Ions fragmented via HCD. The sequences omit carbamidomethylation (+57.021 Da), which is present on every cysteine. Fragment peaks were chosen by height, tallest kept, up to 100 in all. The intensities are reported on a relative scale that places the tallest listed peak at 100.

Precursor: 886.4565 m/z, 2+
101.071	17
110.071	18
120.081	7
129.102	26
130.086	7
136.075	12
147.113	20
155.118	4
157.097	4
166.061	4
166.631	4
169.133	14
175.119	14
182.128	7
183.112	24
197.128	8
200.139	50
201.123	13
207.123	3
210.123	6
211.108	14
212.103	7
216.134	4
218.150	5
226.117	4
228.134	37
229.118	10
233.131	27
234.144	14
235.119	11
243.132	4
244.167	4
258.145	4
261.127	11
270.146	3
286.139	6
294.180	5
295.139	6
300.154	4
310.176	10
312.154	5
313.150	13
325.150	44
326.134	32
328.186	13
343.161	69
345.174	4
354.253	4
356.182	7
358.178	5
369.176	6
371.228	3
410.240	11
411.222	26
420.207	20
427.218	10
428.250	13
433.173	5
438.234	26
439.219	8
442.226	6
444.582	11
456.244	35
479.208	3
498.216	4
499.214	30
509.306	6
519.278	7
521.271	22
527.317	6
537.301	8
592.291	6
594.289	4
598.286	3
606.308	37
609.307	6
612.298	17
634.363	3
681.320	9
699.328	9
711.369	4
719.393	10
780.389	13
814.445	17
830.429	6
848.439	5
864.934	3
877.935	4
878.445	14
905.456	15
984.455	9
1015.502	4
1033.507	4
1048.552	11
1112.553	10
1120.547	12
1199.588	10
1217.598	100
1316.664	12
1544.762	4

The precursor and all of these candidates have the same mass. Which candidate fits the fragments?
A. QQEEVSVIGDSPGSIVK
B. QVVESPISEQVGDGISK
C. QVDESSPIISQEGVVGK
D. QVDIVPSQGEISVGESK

Answer: D
The b and y ions that match come to 1 for A, 7 for B, 4 for C and 16 for D.

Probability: 0.99
Fragment ions:
1217.598,y(12)
343.161,b(3)
200.139,a(2)
325.150,b(3)-H2O
228.134,b(2)
606.308,y(6)
456.244,b(4)
326.134,b(3)-NH3
499.214,int(PSQGE)
129.102,y(1)-H2O
438.234,b(4)-H2O
183.112,int(IS-H2O)
147.113,y(1)
420.207,y(4)
101.071,a(1)
612.298,int(PSQGEI)
905.456,y(9)
211.108,b(2)-NH3
169.133,int(VP-CO)
234.144,y(2)
201.123,int(IS)
428.250,a(4)
313.150,int(PSQ)
328.186,int(VDI)
1316.664,y(13)
1120.547,y(11)
1199.588,y(12)-H2O
229.118,int(DI)
719.393,y(7)
537.301,b(5)-H2O
439.219,b(4)-NH3
197.128,int(VP)
519.278,y(5)
130.086,y(1)-NH3
210.123,b(2)-H2O
609.307,y(12)^2
295.139,int(PSQ-H2O)
286.139,int(VGE)
830.429,y(8)-H2O
848.439,y(8)
300.154,int(GEI)
157.097,int(VG)
877.935,precursor-NH3^2
1033.507,y(10)
216.134,y(2)-H2O
243.132,int(EI)
1015.502,y(10)-H2O
345.174,y(3)-H2O